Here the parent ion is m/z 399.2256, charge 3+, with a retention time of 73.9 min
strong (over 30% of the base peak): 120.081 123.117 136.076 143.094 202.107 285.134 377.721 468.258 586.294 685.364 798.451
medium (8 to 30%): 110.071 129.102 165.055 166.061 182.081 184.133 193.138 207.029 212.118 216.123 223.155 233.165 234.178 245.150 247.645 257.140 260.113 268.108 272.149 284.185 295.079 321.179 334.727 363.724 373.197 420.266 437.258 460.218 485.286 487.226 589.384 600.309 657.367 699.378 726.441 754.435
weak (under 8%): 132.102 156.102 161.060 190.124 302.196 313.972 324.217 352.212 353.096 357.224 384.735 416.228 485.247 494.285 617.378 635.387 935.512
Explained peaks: 182.08 (y1); 685.36 (y5); 798.45 (y6); 935.51 (y7); 468.26 (y7++); 754.44 (b6); 377.72 (b6++); 233.17 (a2); 726.44 (a6); 357.22 (int(ISR)); 485.25 (int(FHIS)); 494.29 (int(HISR)); 110.07 (immonium H); 120.08 (immonium F); 136.08 (immonium Y)
Candidates, best first:
- LFHISRLFY 99%
Chemical formula: C60H86N14O12; Mass error: +0.0 ppm; Intensity explained: 37%; Bonds covered: 5 of 8; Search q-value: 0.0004; From protein: Translocating chain-associated membrane protein 1 (TRAM1, Q15629); Protein's organism: Homo sapiens; Observed mass: 1194.655 Da; Residues whose order the peaks leave open: L1-F2, S5-R6, L7-F8

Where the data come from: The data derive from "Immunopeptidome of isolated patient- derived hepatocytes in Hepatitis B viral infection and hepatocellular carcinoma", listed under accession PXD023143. The sample under study is from Homo sapiens. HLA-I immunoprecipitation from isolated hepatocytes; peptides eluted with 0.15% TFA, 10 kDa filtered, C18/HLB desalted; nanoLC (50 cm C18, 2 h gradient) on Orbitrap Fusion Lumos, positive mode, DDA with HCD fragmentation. The sample: extract: HLA-I bound peptides (immunoprecipitation). Undigested sample; no protease applied. Fragment spectra were generated by HCD and measured on Orbitrap Fusion Lumos.